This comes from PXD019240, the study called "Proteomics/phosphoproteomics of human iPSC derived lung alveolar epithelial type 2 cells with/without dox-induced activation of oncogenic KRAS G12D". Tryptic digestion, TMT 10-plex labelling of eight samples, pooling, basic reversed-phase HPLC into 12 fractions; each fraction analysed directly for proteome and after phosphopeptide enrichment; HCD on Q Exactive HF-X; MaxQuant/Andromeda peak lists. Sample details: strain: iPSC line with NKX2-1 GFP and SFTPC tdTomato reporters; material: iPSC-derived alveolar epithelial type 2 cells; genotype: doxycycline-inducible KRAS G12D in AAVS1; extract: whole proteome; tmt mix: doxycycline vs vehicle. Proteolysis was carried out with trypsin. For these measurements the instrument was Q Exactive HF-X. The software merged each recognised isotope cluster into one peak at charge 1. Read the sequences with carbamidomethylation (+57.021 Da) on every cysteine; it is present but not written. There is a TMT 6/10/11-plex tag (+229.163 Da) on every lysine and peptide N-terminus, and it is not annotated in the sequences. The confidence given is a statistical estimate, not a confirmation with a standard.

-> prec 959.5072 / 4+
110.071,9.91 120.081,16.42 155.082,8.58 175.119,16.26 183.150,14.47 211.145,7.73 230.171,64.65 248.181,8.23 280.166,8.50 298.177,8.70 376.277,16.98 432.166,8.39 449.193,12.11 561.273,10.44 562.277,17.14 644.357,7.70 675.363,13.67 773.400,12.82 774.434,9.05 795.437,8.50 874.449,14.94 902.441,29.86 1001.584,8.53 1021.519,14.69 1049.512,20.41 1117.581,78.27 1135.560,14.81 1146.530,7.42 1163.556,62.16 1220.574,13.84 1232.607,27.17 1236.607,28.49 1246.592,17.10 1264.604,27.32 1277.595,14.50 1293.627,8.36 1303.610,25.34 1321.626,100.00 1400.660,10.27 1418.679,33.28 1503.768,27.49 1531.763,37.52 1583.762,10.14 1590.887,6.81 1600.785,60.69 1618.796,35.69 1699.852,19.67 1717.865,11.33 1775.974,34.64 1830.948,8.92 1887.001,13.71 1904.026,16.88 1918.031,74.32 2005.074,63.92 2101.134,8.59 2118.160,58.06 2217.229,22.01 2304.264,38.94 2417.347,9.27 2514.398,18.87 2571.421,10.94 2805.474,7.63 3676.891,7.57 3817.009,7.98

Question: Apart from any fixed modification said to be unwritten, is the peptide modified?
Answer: Affirmative: deamidation on N20.

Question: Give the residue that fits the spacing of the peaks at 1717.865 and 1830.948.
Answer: Peak-to-peak difference 113.083; matches leucine or isoleucine (L/I), residue mass 113.084.

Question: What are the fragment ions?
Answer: 175.12 = y1+, 449.19 = y3+, 562.28 = y4+, 675.36 = y5+, 774.43 = y6+, 1117.58 = y9+, 1232.61 = y10+, 795.44 = y11++, 1775.97 = y13+, 1904.03 = y14+, 2005.07 = y15+, 2118.16 = y16+, 2217.23 = y17+, 2304.26 = y18+, 2417.35 = y19+, 2514.40 = y20+, 2571.42 = y21+, 644.36 = b3+, 773.40 = b4+, 902.44 = b5+, 1049.51 = b6+, 1163.56 = b7+, 1264.60 = b8+, 1321.63 = b9+, 1418.68 = b10+, 1531.76 = b11+, 1618.80 = b12+, 1717.87 = b13+, 1830.95 = b14+, 432.17 = y3-NH3+, 1887.00 = y14-NH3+, 2101.13 = y16-NH3+, 1146.53 = b7-NH3+, 1246.59 = b8-H2O+, 1303.61 = b9-H2O+, 1400.66 = b10-H2O+, 1600.79 = b12-H2O+, 1699.85 = b13-H2O+, 1021.52 = b16-H2O++, 874.45 = a5+, 1135.56 = a7+, 1236.61 = a8+, 1293.63 = a9+, 1503.77 = a11+, 155.08 = int(GP), 183.15 = int(PL-CO), 211.15 = int(PL), 280.17 = int(PLS-H2O), 298.18 = int(PLS), 120.08 = immonium F, 230.17 = intact tag

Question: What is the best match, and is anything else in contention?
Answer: REEEEFNTGPLSVLTQSVKN(deam)NTQVLINCR
How sure: very high, 98%
Next best: -

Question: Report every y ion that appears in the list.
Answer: y1, y3, y4, y5, y6, y9, y10, y11, y13, y14, y15, y16, y17, y18, y19, y20 and y21.

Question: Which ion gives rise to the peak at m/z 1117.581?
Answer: m/z 1117.581 corresponds to y9+, i.e. the last 9 residues (NTQVLINCR), charge 1+.

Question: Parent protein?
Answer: Small nuclear ribonucleoprotein Sm D2 (SNRPD2, P62316), residues 19 to 47.